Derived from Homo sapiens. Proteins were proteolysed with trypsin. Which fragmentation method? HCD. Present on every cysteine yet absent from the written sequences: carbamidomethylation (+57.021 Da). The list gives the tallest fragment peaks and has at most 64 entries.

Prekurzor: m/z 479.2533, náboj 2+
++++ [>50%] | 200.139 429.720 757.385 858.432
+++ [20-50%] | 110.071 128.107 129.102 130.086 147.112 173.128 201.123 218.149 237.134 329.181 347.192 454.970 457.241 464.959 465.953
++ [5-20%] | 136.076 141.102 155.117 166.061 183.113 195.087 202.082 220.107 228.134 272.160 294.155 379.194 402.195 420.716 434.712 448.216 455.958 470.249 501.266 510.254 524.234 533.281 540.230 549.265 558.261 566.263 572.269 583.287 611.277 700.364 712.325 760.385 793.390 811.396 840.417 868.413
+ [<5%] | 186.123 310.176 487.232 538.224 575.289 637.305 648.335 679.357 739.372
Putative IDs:
  VTGKDFYK | 99%
Chemical formula: C45H68N10O13
Error: -4.9 ppm
Share of listed intensity explained: 51%
Source protein: Thioredoxin domain-containing protein 3 (NME8, Q8N427)
Residues: 500-507
What each peak is:
y_1: 147.11
y_2: 310.18
y_3: 457.24
y_4: 572.27
y_5: 700.36
y_6: 757.39
y_6^2: 379.19
y_7: 858.43
y_7^2: 429.72
b_2: 201.12
b_5: 501.27
b_6: 648.34
b_7: 811.40
y_1-H2O: 129.10
y_1-NH3: 130.09
y_6-H2O: 739.37
y_7-H2O: 840.42
y_7-H2O^2: 420.72
b_2-H2O: 183.11
b_7-H2O: 793.39
a_2: 173.13
prec-H2O^2: 470.25
internal GK: 186.12
internal TGKD: 402.20
internal GKDF: 448.22
immonium Y: 136.08